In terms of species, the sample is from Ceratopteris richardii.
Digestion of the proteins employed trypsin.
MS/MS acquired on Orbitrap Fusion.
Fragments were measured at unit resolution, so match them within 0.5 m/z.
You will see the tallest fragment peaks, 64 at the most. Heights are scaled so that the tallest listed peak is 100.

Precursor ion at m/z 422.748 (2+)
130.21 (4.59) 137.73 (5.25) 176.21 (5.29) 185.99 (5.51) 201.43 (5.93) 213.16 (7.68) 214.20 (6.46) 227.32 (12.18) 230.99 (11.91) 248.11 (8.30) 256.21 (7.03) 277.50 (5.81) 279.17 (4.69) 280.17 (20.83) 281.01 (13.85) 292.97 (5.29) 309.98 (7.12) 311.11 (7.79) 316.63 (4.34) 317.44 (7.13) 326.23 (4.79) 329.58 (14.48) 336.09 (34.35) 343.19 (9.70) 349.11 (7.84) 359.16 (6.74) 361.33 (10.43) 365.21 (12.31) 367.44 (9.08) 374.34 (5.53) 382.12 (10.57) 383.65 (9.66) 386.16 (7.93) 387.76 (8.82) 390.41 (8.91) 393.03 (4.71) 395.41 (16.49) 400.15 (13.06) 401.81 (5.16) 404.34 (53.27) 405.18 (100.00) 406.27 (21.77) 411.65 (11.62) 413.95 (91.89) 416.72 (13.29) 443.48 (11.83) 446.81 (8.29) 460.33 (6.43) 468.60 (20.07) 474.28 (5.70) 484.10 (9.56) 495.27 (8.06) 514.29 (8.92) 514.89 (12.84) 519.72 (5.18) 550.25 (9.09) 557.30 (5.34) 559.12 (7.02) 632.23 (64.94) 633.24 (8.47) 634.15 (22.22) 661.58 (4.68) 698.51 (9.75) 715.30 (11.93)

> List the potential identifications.
ERPTLTK
How sure: 0.95

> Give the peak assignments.
248.11: y2 | 361.33: y3 | 698.51: b6 | 130.21: y1-NH3 | 365.21: b3-H2O | 413.95: p-H2O(2+)